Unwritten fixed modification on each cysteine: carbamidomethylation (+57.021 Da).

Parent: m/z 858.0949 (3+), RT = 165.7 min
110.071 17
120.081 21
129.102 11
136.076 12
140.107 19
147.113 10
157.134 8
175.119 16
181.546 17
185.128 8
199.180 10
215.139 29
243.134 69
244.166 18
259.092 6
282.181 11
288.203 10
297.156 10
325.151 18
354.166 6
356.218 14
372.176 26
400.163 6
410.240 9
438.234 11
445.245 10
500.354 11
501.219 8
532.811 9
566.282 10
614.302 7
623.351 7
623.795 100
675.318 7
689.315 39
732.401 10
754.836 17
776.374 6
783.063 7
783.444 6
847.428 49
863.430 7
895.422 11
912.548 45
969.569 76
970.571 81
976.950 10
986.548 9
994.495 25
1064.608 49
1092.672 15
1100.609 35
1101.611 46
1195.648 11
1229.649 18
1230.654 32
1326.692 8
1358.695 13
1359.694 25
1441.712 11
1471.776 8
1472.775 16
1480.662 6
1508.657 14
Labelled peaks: y1 +K = 147.113, y6 = 783.444, y8 +PK[Propionyl] = 1064.608, y8²⁺ = 532.811, y9 +M = 1195.648, y10 +M = 1326.692, y11 +D = 1441.712, y13²⁺ +FH = 863.430, b6 = 732.401, b7 +D = 847.428, b8 +F = 994.495, b9²⁺ +H = 566.282, b10²⁺ +D = 623.795, b11²⁺ +M = 689.315, b12 +M = 1508.657, b12²⁺ = 754.836, b14²⁺ +PK[Propionyl] = 895.422, b15²⁺ +Y = 976.950, y1-H2O = 129.102, b2-NH3²⁺ = 120.081, a12 = 1480.662, DFH internal = 400.163, PK[Propionyl]Y internal = 445.245, immonium H = 110.071, immonium Y = 136.076
Likeliest peptide: RVFITDDFHDMMPK[Propionyl]YLNFVK
ID confidence: strong, 85%
Monoisotopic mass: 2571.2654 Da
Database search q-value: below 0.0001
Protein: Endoplasmin (HSP90B1, P14625)
Residues: 415-434
Measured neutral mass: 2571.263 Da
Residues the ladder does not order: R1-D6, P13-K14, L16-V19

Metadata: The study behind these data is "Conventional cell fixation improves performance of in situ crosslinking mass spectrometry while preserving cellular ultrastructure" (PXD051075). The study's record names Escherichia coli and Homo sapiens. Protease used: trypsin. Fragmentation: HCD; instrument: Orbitrap Eclipse.